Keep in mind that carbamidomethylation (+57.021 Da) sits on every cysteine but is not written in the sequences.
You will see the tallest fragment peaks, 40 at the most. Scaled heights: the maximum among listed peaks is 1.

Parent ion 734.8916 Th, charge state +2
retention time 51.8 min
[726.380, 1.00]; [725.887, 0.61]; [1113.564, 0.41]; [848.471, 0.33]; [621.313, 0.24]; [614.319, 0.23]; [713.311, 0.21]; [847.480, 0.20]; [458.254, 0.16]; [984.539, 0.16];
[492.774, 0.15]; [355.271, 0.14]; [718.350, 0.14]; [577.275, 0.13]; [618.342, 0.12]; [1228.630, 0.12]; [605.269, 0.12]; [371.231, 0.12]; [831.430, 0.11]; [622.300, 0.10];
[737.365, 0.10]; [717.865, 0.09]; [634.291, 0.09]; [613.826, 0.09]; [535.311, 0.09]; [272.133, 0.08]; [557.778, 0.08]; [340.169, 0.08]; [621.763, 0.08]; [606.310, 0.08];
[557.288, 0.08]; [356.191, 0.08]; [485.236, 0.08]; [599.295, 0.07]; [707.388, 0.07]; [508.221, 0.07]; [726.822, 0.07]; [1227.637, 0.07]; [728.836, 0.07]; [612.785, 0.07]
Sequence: QINEHLIYWPR
Match probability: 0.99
Modifications: none | Theoretical neutral mass: 1467.7623 Da | Intensity explained: 68% | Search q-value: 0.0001 | Residues whose order the peaks leave open: Q1-I2, P10-R11
What each peak is:
  356.19 b3
  458.25 y3
  485.24 b4
  492.77 y7²⁺
  557.29 y8²⁺
  599.30 b9²⁺
  605.27 b5-NH3
  614.32 y9²⁺
  621.31 y4
  622.30 b5
  718.35 b6-NH3
  725.89 prec-H2O²⁺
  726.38 prec-NH3²⁺
  831.43 b7-NH3
  847.48 y6
  848.47 b7
  984.54 y7
  1113.56 y8
  1227.64 y9

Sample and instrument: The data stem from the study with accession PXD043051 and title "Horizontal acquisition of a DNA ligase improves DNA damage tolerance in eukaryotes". Sample organism: Adineta vaga. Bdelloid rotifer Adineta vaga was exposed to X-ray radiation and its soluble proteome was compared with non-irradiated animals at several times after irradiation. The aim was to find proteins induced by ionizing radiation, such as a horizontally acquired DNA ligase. Recorded for this sample: material: whole animal soluble protein extract. The protease here was trypsin. Measured on timsTOF Pro.